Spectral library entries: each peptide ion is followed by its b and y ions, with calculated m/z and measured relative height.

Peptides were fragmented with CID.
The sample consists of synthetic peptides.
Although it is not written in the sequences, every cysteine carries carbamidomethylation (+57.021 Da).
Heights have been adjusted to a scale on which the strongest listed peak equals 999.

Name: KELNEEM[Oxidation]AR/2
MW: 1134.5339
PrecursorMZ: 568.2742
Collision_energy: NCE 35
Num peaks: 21
175.119 133 y1
243.140 62 b4 2+
246.156 69 y2
258.145 158 b2
326.142 115 y5 2+
371.229 195 b3
372.182 148 b6 2+
383.163 96 y6 2+
393.191 87 y3
439.705 254 y7 2+
481.218 311 b8 2+
504.227 999 y8 2+
522.234 481 y4
614.314 206 b5
651.277 314 y5
743.357 102 b6
765.320 450 y6
878.404 416 y7
890.392 71 b7
961.430 245 b8
1007.446 395 y8

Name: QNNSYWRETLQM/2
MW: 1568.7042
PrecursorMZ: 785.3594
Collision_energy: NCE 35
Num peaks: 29
243.109 13 b2
278.117 117 y2
357.152 16 b3
389.200 3 y6 2+
391.201 54 y3
444.184 9 b4
475.217 8 b7 2+
482.239 7 y7 2+
492.249 16 y4
590.263 103 b9 2+
607.247 37 b5
607.287 37 y9 2+
621.291 45 y5
646.805 101 b10 2+
664.309 3 y10 2+
710.834 999 b11 2+
721.330 17 y11 2+
777.392 256 y6
793.326 7 b6
949.427 66 b7
963.472 217 y7
1078.470 69 b8
1126.535 65 y8
1179.518 162 b9
1213.567 50 y9
1292.602 544 b10
1327.610 58 y10
1420.660 4 b11
1441.653 4 y11

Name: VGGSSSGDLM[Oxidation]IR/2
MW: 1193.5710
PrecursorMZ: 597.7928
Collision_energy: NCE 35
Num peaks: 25
175.119 25 y1
214.119 51 b3
288.203 115 y2
301.151 104 b4
388.183 44 b5
404.205 57 y7 2+
435.238 229 y3
447.721 78 y8 2+
475.215 47 b6
491.237 40 y9 2+
519.748 189 y10 2+
532.236 20 b7
548.259 668 y11 2+
548.323 668 y4
647.263 124 b8
663.349 229 y5
720.371 999 y6
760.347 47 b9
807.403 904 y7
894.435 701 y8
907.383 42 b10
981.467 119 y9
1020.467 71 b11
1038.488 117 y10
1095.510 99 y11

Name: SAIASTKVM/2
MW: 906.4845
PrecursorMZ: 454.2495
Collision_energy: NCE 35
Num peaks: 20
150.058 321 y1
159.076 90 b2
249.127 194 y2
272.160 319 b3
283.154 1 y5 2+
330.190 37 b7 2+
343.198 282 b4
375.215 472 y7 2+
377.222 66 y3
379.724 150 b8 2+
410.733 15 y8 2+
430.230 95 b5
478.269 147 y4
531.277 67 b6
565.301 539 y5
636.339 701 y6
659.372 295 b7
749.423 203 y7
758.441 999 b8
820.460 1 y8

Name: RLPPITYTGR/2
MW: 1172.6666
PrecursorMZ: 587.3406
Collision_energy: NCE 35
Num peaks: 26
175.119 33 y1
232.140 18 y2
270.192 186 b2
289.195 3 b5 2+
299.153 6 y5 2+
333.188 21 y3
339.719 11 b6 2+
355.695 3 y6 2+
367.245 9 b3
404.222 50 y7 2+
452.748 444 y8 2+
464.298 4 b4
471.774 17 b8 2+
496.251 33 y4
500.285 4 b9 2+
509.290 13 y9 2+
577.382 150 b5
597.299 63 y5
678.430 130 b6
710.383 26 y6
807.436 137 y7
841.493 127 b7
904.489 999 y8
942.541 95 b8
999.562 161 b9
1017.573 430 y9

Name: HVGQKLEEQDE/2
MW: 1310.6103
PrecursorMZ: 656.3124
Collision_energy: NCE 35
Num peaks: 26
237.135 150 b2
263.087 48 y2
294.156 20 b3
332.200 11 b6 2+
391.146 43 y3
396.722 10 b7 2+
422.215 80 b4
461.243 22 b8 2+
509.738 19 y8 2+
520.189 37 y4
525.272 132 b9 2+
538.249 12 y9 2+
550.310 92 b5
582.786 999 b10 2+
587.783 57 y10 2+
649.231 13 y5
663.394 40 b6
762.315 68 y6
792.436 232 b7
890.410 66 y7
921.479 201 b8
1018.469 43 y8
1049.537 56 b9
1075.490 490 y9
1164.564 18 b10
1174.559 189 y10

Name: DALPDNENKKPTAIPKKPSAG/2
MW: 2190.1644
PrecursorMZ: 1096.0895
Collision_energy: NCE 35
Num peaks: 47
331.161 49 y4
397.208 3 b4
459.256 131 y5
485.290 2 y10 2+
512.235 12 b5
563.280 2 b10 2+
587.351 19 y6
611.807 10 b11 2+
626.278 5 b6
661.911 5 y13 2+
662.331 5 b12 2+
684.404 742 y7
754.391 18 b14 2+
755.321 40 b7
783.454 12 y15 2+
797.488 110 y8
802.918 22 b15 2+
840.476 525 y16 2+
866.965 82 b16 2+
868.525 38 y9
869.364 26 b8
897.989 9 y17 2+
931.013 730 b17 2+
946.515 876 y18 2+
969.573 14 y10
979.539 45 b18 2+
997.458 63 b9
1003.057 163 y19 2+
1023.055 38 b19 2+
1038.576 999 y20 2+
1058.573 127 b20 2+
1066.625 577 y11
1125.553 247 b10
1194.720 216 y12
1222.606 15 b11
1322.815 74 y13
1323.654 30 b12
1394.691 99 b13
1436.858 106 y14
1507.775 869 b14
1565.901 26 y15
1604.828 11 b15
1679.944 11 y16
1732.923 74 b16
1794.971 11 y17
1861.018 58 b17
1892.024 41 y18

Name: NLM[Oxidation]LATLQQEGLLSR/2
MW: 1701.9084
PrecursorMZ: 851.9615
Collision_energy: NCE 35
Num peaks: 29
262.151 146 y2
375.170 530 b3
375.235 530 y3
488.254 246 b4
488.319 246 y4
545.341 501 y5
559.291 328 b5
572.820 6 y10 2+
608.338 12 y11 2+
660.339 192 b6
664.880 8 y12 2+
674.383 410 y6
738.398 548 y13 2+
773.423 292 b7
794.940 85 y14 2+
802.442 554 y7
901.481 148 b8
930.500 999 y8
1029.540 195 b9
1043.584 546 y9
1144.632 991 y10
1158.582 297 b10
1215.604 595 b11
1215.669 595 y11
1328.688 576 b12
1328.753 576 y12
1441.772 372 b13
1475.789 35 y13
1528.804 103 b14

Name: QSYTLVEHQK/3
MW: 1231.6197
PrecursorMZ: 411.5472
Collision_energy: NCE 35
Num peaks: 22
138.089 7 y2 2+
147.113 43 y1
206.619 105 y3 2+
216.098 34 b2
271.140 80 y4 2+
275.171 167 y2
320.674 999 y5 2+
377.216 703 y6 2+
379.161 138 b3
412.230 19 y3
427.740 946 y7 2+
479.735 64 b8 2+
480.209 78 b4
509.272 720 y8 2+
541.273 380 y4
543.764 203 b9 2+
593.293 79 b5
640.341 116 y5
692.361 16 b6
753.425 11 y6
821.404 16 b7
958.463 2 b8

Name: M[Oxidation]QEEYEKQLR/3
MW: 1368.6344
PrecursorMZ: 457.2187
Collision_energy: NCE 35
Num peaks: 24
175.119 27 y1
208.634 10 y3 2+
272.682 82 y4 2+
276.101 130 b2
288.203 56 y2
337.203 58 y5 2+
405.144 59 b3
416.262 165 y3
418.735 472 y6 2+
477.697 7 b7 2+
483.256 802 y7 2+
534.186 84 b4
541.727 17 b8 2+
544.357 62 y4
547.777 999 y8 2+
598.269 17 b9 2+
611.807 353 y9 2+
673.399 14 y5
697.250 26 b5
826.292 35 b6
836.462 2 y6
954.387 8 b7
965.505 3 y7
1082.446 1 b8